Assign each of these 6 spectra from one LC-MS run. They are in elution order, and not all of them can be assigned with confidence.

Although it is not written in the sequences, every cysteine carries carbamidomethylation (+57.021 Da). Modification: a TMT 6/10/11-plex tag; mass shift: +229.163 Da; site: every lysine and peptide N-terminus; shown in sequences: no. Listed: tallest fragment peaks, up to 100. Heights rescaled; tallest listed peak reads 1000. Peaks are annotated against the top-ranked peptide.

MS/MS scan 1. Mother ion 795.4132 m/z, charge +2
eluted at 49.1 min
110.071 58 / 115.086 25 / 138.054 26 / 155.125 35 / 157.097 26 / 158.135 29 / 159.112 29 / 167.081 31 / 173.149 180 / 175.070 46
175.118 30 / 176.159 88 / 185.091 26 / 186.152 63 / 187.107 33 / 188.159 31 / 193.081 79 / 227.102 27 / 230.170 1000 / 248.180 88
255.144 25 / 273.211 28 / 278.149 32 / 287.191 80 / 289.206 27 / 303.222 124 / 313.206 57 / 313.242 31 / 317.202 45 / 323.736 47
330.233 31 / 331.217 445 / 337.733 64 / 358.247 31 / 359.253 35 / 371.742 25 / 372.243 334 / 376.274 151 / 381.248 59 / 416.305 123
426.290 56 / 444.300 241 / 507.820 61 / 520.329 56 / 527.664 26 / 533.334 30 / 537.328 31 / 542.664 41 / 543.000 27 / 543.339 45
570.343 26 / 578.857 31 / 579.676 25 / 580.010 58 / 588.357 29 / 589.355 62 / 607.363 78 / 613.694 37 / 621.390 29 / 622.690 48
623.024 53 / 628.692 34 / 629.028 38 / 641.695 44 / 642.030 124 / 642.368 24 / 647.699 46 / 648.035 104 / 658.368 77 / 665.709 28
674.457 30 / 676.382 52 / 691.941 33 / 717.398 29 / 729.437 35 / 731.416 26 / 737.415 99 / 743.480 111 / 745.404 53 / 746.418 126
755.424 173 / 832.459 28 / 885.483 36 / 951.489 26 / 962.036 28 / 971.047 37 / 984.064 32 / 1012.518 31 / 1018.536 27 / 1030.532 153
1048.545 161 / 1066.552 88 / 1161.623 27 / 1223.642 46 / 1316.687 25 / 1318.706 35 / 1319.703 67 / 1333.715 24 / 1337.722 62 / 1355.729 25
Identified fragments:
- y1 +K, 376.274
- y3 +GS, 520.329
- y4 +S, 607.363
- b1 +T, 331.217
- b2 +L, 444.300
- b5 +PST, 729.437
- y1-NH3, 359.253
- y4-H2O, 589.355
- y5-H3PO4, 676.382
- y8-H3PO4, 951.489
- y9-H3PO4, 1048.545
- y10-H3PO4, 1161.623
- b2-H2O, 426.290
- b7-H3PO4, 885.483
- a1, 303.222
- a2, 416.305
- prec-H3PO4 2+, 746.418
- intact tag, 230.170
Sequences that fit:
1. TLPSTSS[+79.9663]SGSK: 0.75
2. TLPSTS[+79.9663]SSGSK: 0.10
3. TLPSTSSS[+79.9663]GSK: 0.10
Protein match: Nuclear factor 1 C-type (NFIC, P08651) | Position in protein: 270-280

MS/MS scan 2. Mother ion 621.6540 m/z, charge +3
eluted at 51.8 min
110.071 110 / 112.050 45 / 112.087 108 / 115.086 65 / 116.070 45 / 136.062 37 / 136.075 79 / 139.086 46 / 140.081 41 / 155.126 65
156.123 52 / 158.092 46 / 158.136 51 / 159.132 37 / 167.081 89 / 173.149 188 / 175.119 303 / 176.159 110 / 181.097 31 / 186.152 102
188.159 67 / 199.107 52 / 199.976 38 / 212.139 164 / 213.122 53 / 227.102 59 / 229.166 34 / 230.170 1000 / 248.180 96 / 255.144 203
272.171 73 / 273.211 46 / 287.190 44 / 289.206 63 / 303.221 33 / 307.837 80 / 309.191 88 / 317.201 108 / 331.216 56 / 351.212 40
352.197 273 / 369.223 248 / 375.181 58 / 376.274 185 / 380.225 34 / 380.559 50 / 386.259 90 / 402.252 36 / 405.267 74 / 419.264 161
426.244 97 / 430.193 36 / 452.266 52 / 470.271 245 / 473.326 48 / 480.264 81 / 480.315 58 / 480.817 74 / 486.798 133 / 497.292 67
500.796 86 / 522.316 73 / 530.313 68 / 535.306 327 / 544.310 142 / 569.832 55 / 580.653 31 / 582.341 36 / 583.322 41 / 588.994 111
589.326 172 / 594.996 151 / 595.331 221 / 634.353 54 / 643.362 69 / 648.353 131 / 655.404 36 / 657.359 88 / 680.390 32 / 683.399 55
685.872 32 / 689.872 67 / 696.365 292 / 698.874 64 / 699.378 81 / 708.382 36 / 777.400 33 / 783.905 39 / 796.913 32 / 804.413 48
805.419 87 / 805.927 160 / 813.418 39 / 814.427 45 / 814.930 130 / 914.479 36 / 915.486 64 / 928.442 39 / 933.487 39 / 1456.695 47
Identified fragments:
- y1 +R, 175.119
- y2 +P, 272.171
- y3 +P, 369.223
- y4 +T, 470.271
- y6 +PE, 696.365
- b1 +S, 317.201
- b2 +Y, 480.264
- b3 2+ +K, 419.264
- b4 2+ +Y, 500.796
- y1-NH3, 158.092
- y2-NH3, 255.144
- y3-H2O, 351.212
- y3-NH3, 352.197
- y8-H3PO4, 928.442
- y9-H3PO4 2+, 643.362
- b5-H3PO4 2+, 535.306
- b7-H3PO4 2+, 648.353
- b8-H3PO4 2+, 698.874
- a1, 289.206
- a2, 452.266
- prec-H3PO4 3+, 588.994
- imm R-NH3, 112.087
- imm Y, 136.075
- intact tag, 230.170
- prec-H3PO4 3+ isotope, 589.326
- b8-H3PO4 2+ isotope, 699.378
Sequences that fit:
1. SYKYS[+79.9663]PETPPR: 0.99
Elemental formula: C76[13C]8H130N17[15N]2O26P | Mass error: +1.1 ppm

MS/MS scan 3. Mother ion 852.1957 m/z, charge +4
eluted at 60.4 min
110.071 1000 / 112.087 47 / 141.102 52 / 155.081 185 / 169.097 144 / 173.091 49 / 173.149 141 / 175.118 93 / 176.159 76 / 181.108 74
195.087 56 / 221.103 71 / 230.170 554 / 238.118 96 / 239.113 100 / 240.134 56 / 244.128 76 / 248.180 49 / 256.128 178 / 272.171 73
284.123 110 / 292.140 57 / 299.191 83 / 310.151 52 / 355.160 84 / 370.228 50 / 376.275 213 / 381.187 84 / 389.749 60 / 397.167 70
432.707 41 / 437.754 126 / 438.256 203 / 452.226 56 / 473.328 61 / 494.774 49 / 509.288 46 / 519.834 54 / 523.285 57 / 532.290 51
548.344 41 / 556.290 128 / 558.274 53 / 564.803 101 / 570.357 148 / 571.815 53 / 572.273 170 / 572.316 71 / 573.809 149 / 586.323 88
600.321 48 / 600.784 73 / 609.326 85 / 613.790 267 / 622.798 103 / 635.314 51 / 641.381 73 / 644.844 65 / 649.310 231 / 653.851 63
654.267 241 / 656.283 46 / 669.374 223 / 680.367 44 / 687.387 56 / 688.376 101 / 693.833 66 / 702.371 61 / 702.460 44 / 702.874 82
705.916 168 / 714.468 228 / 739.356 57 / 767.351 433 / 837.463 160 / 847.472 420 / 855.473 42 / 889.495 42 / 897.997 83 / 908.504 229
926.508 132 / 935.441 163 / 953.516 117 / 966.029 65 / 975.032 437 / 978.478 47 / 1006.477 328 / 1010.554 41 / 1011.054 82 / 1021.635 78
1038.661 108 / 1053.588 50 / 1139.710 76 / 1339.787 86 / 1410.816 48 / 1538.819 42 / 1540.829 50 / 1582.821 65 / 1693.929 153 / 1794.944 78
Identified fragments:
- y1 +K, 376.275
- y5, 714.468
- y8 +PAR, 1038.661
- y8 2+, 519.834
- y9 +T, 1139.710
- y9 2+, 570.357
- y11 +AE, 1339.787
- y12 +A, 1410.816
- y12 2+, 705.916
- y15 +PGE, 1693.929
- y15 2+, 847.472
- y16 2+ +T, 897.997
- y17 2+ +G, 926.508
- y18 2+ +P, 975.032
- y19 2+ +A, 1010.554
- b1 +S[+79.9663], 397.167
- b4 +AGE, 654.267
- b5 +L, 767.351
- b7 +PA, 935.441
- b8 +A, 1006.477
- b9 2+ +H, 572.273
- b10 2+ +T, 622.798
- b12 2+ +AA, 693.833
- y8-NH3, 1021.635
- y18-H2O 2+, 966.029
- b2-H3PO4, 370.228
- b4-H3PO4, 556.290
- b5-H3PO4, 669.374
- b7-H3PO4, 837.463
- b8-H3PO4, 908.504
- b9-H3PO4 2+, 523.285
- b10-H3PO4 2+, 573.809
- b10-H2O 2+, 613.790
- b11-H3PO4 2+, 609.326
- b11-H2O 2+, 649.310
- b12-H3PO4 2+, 644.844
- b13-H3PO4 2+, 680.367
- a5, 739.356
- a8, 978.478
- int. PA-CO, 141.102
- int. PG, 155.081
- int. PA, 169.097
- int. TA, 173.091
- int. HT-H2O, 221.103
- int. PGT-H2O, 238.118
- int. HT, 239.113
- int. PAA, 240.134
- int. TAA, 244.128
- int. PGT, 256.128
- int. PGE, 284.123
- int. AHT-H2O, 292.140
- int. AHT, 310.151
- int. PGEA, 355.160
- int. AAHT, 381.187
- imm H, 110.071
- imm R-NH3, 112.087
- intact tag, 230.170
- y19 2+ isotope, 1011.054
Sequences that fit:
1. S[+79.9663]AGELPAAHTAAAPGTPGEAAETPARPGLAK: 0.99
Elemental formula: C139[13C]8H240N39[15N]2O49P | Mass error: +1.2 ppm | Protein match: SH2B adapter protein 3 (SH2B3, Q9UQQ2) | Position in protein: 150-180

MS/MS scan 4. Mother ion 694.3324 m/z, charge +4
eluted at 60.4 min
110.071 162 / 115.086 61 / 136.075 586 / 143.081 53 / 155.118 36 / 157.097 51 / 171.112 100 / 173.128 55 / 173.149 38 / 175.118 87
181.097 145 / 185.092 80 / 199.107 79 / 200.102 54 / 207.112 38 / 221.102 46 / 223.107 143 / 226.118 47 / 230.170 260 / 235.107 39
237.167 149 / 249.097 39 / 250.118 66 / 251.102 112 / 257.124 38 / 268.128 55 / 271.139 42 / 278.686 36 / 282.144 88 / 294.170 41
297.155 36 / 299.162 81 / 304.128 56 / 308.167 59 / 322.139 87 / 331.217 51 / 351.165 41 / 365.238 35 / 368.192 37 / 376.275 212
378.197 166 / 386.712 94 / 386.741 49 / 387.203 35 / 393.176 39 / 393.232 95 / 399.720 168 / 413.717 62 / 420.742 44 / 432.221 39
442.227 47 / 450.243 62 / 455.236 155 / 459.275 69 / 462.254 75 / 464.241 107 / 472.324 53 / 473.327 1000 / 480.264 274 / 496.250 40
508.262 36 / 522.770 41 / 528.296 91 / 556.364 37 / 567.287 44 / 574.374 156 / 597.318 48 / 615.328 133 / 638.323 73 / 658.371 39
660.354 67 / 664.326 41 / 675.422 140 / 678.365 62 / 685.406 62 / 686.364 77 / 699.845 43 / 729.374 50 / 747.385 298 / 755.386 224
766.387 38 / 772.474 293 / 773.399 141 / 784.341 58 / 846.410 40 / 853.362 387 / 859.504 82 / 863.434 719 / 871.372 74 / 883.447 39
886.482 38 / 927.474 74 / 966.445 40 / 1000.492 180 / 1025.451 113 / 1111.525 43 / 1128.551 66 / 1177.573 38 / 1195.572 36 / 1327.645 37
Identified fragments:
- y1 +R, 175.118
- y4 +ASY, 496.250
- y5 +A, 567.287
- y6 +A, 638.323
- y7 +Q, 766.387
- y8 +P, 863.434
- y8 2+, 432.221
- y9 +H, 1000.492
- y10 +Q, 1128.551
- y12 +AQ, 1327.645
- y12 2+, 664.326
- y13 2+ +A, 699.845
- b1 +T, 331.217
- b2 +Q, 459.275
- b5 +S[+79.9663]SA, 784.341
- b6 +S, 871.372
- y8-NH3, 846.410
- y10-NH3, 1111.525
- b3-H3PO4, 528.296
- b4-H3PO4, 615.328
- b5-H3PO4, 686.364
- b6-H3PO4, 773.399
- b6-H2O, 853.362
- b7-H3PO4, 886.482
- b7-H2O, 966.445
- int. AAQ, 271.139
- int. PQA, 297.155
- int. ASY-H2O, 304.128
- int. ASY, 322.139
- int. PQAA, 368.192
- int. AASY, 393.176
- imm H, 110.071
- imm Y, 136.075
- intact tag, 230.170
Sequences that fit:
1. TQS[+79.9663]SASLAASYAAQQHPQAAASYR: 0.80
2. TQSS[+79.9663]ASLAASYAAQQHPQAAASYR: 0.15
Protein match: RNA-binding protein 14 (RBM14, Q96PK6) | Position in protein: 518-541

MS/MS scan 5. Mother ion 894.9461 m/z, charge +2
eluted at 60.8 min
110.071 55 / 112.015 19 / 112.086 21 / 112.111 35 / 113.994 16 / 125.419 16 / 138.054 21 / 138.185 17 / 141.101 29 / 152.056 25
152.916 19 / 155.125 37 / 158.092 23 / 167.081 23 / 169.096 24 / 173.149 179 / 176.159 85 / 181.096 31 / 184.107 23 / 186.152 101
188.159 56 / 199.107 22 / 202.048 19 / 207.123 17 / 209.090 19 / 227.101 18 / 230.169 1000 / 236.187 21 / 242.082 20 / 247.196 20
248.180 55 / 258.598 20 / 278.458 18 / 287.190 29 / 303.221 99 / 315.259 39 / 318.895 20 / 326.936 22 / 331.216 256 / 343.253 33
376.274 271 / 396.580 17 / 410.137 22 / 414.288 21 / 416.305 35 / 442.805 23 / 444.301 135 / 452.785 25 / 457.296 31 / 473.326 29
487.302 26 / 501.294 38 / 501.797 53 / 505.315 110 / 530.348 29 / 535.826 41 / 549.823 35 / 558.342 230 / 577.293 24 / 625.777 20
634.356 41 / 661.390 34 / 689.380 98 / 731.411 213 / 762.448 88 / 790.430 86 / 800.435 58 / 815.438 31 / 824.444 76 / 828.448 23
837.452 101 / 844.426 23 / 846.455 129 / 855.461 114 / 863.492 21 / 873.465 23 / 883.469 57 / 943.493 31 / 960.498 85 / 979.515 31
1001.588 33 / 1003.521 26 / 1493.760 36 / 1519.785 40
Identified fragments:
- y1 +K, 376.274
- y2 +E, 505.315
- y3 +E, 634.356
- y4 +P, 731.411
- b1 +T, 331.216
- b2 +L, 444.301
- b3 +N, 558.342
- b4 +M, 689.380
- b5 +T, 790.430
- y2-H2O, 487.302
- y5-H3PO4, 800.435
- b6-H2O, 873.465
- b7-H3PO4, 960.498
- a1, 303.221
- a2, 416.305
- a3, 530.348
- a4, 661.390
- intact tag, 230.169
Sequences that fit:
1. TLNMTTS[+79.9663]PEEK: 0.95
Elemental formula: C67[13C]8H128N15[15N]2O28PS | Mass error: -0.3 ppm | Protein match: GMP synthase [glutamine-hydrolyzing] (GMPS, P49915) | Position in protein: 326-336

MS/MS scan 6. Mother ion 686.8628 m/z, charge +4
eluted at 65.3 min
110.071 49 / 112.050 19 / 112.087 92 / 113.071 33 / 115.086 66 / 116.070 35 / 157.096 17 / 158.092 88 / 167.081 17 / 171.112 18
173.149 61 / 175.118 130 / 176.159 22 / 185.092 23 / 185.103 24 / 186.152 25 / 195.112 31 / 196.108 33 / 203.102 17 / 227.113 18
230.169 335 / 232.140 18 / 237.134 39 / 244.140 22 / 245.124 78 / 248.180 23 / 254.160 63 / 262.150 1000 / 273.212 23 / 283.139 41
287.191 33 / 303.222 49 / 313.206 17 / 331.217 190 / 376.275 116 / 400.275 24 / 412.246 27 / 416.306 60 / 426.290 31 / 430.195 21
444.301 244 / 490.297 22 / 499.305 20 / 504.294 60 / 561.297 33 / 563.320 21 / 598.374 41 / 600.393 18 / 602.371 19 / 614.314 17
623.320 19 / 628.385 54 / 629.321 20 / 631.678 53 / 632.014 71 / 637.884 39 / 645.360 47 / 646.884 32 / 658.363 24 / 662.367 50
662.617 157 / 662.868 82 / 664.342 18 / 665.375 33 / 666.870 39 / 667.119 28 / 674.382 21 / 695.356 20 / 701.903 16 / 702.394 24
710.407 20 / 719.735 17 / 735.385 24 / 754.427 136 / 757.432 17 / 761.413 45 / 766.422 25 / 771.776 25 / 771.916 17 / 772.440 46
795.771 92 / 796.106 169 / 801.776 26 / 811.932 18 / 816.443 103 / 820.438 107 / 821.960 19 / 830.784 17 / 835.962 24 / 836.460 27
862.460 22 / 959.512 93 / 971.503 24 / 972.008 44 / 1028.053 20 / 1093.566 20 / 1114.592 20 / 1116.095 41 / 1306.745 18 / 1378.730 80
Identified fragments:
- y1 +R, 175.118
- y2 +S, 262.150
- y5 +ALD, 561.297
- y6 +L, 674.382
- y7 +S, 761.413
- y8 +T, 862.460
- y9 +P, 959.512
- y14 2+, 771.916
- y15 2+ +P, 820.438
- y17 3+ +PR, 631.678
- b1 +T, 331.217
- b2 +L, 444.301
- b4 +PS, 628.385
- y1-NH3, 158.092
- y2-H2O, 244.140
- y2-NH3, 245.124
- y11-NH3 2+, 614.314
- y15-NH3 2+, 811.932
- b2-H2O, 426.290
- b6-H3PO4, 754.427
- b8-H3PO4 2+, 504.294
- b11-H3PO4 2+, 645.360
- b12-H3PO4 2+, 701.903
- b13-H3PO4 2+, 766.422
- a1, 303.222
- a2, 416.306
- a4, 600.393
- prec-H3PO4 4+, 662.367
- int. PS-CO, 157.096
- int. PS-H2O, 167.081
- int. PS, 185.092
- int. PR, 254.160
- int. PGQ, 283.139
- imm R-NH3, 112.087
- intact tag, 230.169
- y17 3+ isotope, 632.014
Sequences that fit:
1. TLPSGS[+79.9663]PRPGQLERPTSLALDSR: 0.98
Elemental formula: C111[13C]4H196N34[15N]O40P | Mass error: -0.0 ppm | Protein match: Unconventional myosin-IXb (MYO9B, Q13459) | Position in protein: 1237-1259

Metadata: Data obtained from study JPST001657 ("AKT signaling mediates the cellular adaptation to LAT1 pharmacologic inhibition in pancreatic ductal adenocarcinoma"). Origin (species): Homo sapiens. Cell lysates digested, labelled with tandem mass tags, phosphopeptides enriched by immobilized metal affinity chromatography (stepwise elution fractions); LC-MS/MS on a Q Exactive with MS2-based TMT quantitation. Enzyme used for proteolysis: trypsin. These spectra were measured on Q Exactive.